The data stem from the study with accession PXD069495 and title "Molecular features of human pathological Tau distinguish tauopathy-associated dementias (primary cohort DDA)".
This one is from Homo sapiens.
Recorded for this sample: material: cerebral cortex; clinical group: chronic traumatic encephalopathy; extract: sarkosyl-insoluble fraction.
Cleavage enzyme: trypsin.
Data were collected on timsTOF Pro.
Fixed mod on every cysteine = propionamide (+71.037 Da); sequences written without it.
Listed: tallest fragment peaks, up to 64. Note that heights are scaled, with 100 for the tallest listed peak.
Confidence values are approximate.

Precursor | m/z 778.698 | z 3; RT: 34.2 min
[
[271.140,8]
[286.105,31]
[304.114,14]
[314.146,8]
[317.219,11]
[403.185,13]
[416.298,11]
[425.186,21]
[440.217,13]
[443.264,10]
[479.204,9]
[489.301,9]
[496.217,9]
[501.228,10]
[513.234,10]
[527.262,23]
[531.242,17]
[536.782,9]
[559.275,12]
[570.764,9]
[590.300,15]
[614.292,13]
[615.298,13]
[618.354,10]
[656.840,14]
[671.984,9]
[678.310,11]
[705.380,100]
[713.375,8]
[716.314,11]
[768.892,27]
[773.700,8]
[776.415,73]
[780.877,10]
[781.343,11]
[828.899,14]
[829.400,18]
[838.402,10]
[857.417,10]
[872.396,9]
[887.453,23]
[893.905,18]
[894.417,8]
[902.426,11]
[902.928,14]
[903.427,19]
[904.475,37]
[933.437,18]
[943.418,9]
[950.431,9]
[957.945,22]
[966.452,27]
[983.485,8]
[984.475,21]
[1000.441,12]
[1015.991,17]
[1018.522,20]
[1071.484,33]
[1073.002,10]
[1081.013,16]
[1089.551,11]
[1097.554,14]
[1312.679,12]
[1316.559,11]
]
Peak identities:
317.219 → y(3)
489.301 → y(5)
618.354 → y(6)
705.380 → y(7)
776.415 → y(8)
904.475 → y(9)
1018.522 → y(10)
1089.551 → y(11)
828.899 → y(17)^2
902.426 → y(18)^2
966.452 → y(19)^2
1015.991 → y(20)^2
304.114 → b(3)
403.185 → b(4)
531.242 → b(5)
678.310 → b(6)
872.396 → b(8)
943.418 → b(9)
1000.441 → b(10)
1071.484 → b(11)
1316.559 → b(13)
887.453 → y(9)-NH3
893.905 → y(18)-NH3^2
957.945 → y(19)-NH3^2
286.105 → b(3)-H2O
513.234 → b(5)-H2O
314.146 → internal ANQ
829.400 → y(17)^2 M+1
902.928 → y(18)^2 M+1
903.427 → y(18)^2 M+2
Likeliest peptide: SSEVQFGHAGACANQASETAVAK
Certainty: high, 99%
Close rivals: none close
Calculated mass: 2333.0706 Da; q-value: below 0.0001; From protein: ATP-citrate synthase (ACLY, P53396); Protein's organism: Homo sapiens; Residues the ladder does not order: S1-E3, G7-H8, T19-A20, V21-K23